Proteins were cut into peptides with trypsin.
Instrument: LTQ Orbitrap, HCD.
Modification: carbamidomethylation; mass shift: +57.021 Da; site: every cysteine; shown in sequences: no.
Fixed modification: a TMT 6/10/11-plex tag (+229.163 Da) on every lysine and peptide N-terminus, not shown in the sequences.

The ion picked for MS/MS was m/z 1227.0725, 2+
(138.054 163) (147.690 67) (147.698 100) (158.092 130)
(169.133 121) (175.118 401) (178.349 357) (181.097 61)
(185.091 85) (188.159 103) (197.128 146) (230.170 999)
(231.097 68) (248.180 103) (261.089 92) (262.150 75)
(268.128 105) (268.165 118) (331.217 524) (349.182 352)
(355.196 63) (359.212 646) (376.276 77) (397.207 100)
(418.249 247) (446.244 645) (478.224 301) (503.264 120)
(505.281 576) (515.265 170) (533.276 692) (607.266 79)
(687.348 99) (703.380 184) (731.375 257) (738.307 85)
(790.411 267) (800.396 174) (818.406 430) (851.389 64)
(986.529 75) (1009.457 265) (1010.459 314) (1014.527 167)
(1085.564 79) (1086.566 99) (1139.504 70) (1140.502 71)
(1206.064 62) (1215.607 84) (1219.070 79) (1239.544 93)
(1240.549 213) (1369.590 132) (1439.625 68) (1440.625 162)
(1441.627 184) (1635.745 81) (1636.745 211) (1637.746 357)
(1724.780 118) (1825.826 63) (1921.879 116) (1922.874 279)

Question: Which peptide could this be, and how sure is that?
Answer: ESSPTSPVAETEGTIMEESSR, 99%

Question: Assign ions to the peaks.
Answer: 230.170 tag ion | 533.276 b3 | 359.212 b1 | 446.244 b2 | 505.281 a3 | 331.217 a1 | 818.406 b6 | 175.118 y1 | 349.182 y3 | 1010.459 y9 isotope | 478.224 y4 | 790.411 a6 | 1009.457 y9 | 731.375 b5 | 418.249 a2 | 703.380 a5 | 800.396 b6-H2O | 515.265 b3-H2O | 1014.527 b8 | 197.128 internal PV | 158.092 y1-NH3 | 169.133 internal PV-CO | 268.165 internal PVA | 397.207 internal PVAE | 1086.566 b9 isotope | 1239.544 y11 | 261.089 internal ME | 738.307 y6 | 185.091 internal SP | 1635.745 y15 | 1085.564 b9 | 607.266 y5 | 986.529 a8 | 262.150 y2 | 231.097 internal ET | 1439.625 y13 | 851.389 y7 | 355.196 internal SPVA